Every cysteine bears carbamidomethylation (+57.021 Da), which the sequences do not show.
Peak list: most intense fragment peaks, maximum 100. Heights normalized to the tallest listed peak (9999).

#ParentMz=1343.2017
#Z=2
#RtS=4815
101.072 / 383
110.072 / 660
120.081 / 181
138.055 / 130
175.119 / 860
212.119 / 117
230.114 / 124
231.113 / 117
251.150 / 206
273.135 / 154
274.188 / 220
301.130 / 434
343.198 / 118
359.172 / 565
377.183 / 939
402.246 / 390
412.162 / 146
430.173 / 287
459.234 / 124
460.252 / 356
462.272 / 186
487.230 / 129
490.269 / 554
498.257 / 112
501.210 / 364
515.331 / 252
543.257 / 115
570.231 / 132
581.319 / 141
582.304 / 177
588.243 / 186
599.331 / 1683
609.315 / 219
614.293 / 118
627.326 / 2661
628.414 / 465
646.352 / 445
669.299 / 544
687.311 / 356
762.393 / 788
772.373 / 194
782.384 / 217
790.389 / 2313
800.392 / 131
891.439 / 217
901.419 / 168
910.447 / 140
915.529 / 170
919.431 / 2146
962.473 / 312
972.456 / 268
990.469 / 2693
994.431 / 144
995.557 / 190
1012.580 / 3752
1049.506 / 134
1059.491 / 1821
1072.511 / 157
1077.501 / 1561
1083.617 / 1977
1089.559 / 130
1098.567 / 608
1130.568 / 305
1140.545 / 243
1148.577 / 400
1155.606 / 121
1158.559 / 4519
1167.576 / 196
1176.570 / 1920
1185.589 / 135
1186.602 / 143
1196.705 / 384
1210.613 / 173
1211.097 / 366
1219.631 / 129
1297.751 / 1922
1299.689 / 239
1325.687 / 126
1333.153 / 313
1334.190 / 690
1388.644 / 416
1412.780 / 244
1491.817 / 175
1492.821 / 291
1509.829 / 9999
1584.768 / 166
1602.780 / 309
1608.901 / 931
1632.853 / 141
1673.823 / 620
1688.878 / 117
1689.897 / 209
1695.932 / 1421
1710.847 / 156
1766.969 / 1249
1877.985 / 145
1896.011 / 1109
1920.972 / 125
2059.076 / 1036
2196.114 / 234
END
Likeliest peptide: FTQLHYEASVPDTIAPGTELLQVR, 99%
Modified residues: none; Molecular formula: C121H189N31O38; Monoisotopic mass: 2684.3810 Da; Precursor mass error: +2.9 ppm; Explained intensity: 90%; Protein: Protocadherin Fat 2 (FAT2, Q9NYQ8); Residues: 1555-1578; Organism: Homo sapiens; Precursor neutral mass: 2684.389 Da
Peak annotations: 175.119 y1+ +R; 274.188 y2+ +V; 402.246 y3+ +Q; 515.331 y4+ +L; 628.414 y5+ +L; 915.529 y8+ +GTE; 1012.580 y9+ +P; 1083.617 y10+ +A; 1196.705 y11+ +I; 1297.751 y12+ +T; 1412.780 y13+ +D; 1509.829 y14+ +P; 1608.901 y15+ +V; 1695.932 y16+ +S; 1766.969 y17+ +A; 1896.011 y18+ +E; 2059.076 y19+ +Y; 2196.114 y20+ +H; 1098.567 y20++; 377.183 b3+ +FTQ; 490.269 b4+ +L; 627.326 b5+ +H; 790.389 b6+ +Y; 919.431 b7+ +E; 990.469 b8+ +A; 1077.501 b9+ +S; 1176.570 b10+ +V; 1388.644 b12+ +PD; 1602.780 b14+ +TI; 1673.823 b15+ +A; 995.557 y9-NH3+; 1491.817 y14-H2O+; 1877.985 y18-H2O+; 1089.559 y20-H2O++; 231.113 b2-H2O+; 359.172 b3-H2O+; 609.315 b5-H2O+; 772.373 b6-H2O+; 901.419 b7-H2O+; 972.456 b8-H2O+; 1059.491 b9-H2O+; 1158.559 b10-H2O+; 1584.768 b14-H2O+; 462.272 a4+; 599.331 a5+; 762.393 a6+; 891.439 a7+; 962.473 a8+; 1049.506 a9+; 1148.577 a10+; 1334.190 precursor-H2O++; 230.114 internal TQ; 251.150 internal LH; 273.135 internal HY-CO; 301.130 internal HY; 343.198 internal TQL; 412.162 internal HYE-H2O; 430.173 internal HYE; 498.257 internal PDTIA; 501.210 internal HYEA; 543.257 internal LHYE; 101.072 Q immonium; 110.072 H immonium; 120.081 F immonium; 1492.821 y14-H2O+ M+1

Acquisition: Origin (species): Homo sapiens. Triton X-100/TBS protein extraction, ProteoMiner low-abundance protein enrichment, tryptic digestion, peptide fractionation; LC-MS/MS on Q Exactive HF with PRM verification. Sample conditions: material: bladder tissue; method: LC-MS/MS, Q Exactive HF. Digestion: trypsin. Fragmentation was carried out by HCD.